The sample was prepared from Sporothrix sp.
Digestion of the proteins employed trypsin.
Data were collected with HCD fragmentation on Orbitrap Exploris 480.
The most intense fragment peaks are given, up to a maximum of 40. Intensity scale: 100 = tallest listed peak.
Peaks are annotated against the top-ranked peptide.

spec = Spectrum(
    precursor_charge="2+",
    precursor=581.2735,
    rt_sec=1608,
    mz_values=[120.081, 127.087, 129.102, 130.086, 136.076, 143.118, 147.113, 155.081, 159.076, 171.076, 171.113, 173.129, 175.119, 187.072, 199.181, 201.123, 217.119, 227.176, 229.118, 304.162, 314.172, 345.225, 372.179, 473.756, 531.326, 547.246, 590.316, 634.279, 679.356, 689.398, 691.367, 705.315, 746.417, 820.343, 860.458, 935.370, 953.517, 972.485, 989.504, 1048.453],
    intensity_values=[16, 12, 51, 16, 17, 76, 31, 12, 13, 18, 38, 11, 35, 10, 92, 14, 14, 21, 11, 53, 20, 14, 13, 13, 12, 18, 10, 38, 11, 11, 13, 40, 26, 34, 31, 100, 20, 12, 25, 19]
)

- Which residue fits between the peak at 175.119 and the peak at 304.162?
  Here the gap is 129.043, a match for glutamate (E) with its residue mass of 129.043.

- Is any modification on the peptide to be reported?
  No reportable modification.

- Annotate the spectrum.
  159.076 is int AS; 175.119 is y1; 187.072 is int DA; 199.181 is a2; 201.123 is int LD-CO; 227.176 is b2; 229.118 is int LD; 304.162 is y2; 547.246 is y5; 634.279 is y6; 705.315 is y7; 820.343 is y8; 935.370 is y9; 1048.453 is y10

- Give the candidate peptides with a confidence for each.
  LLDDASAGDER (near certain)
Probable second peptide in the scan: AVENGGTSVGIR (2+), giving 171.113 is b2; 345.225 is y3; 531.326 is y5; 689.398 is y7; 746.417 is y8; 860.458 is y9; 989.504 is y10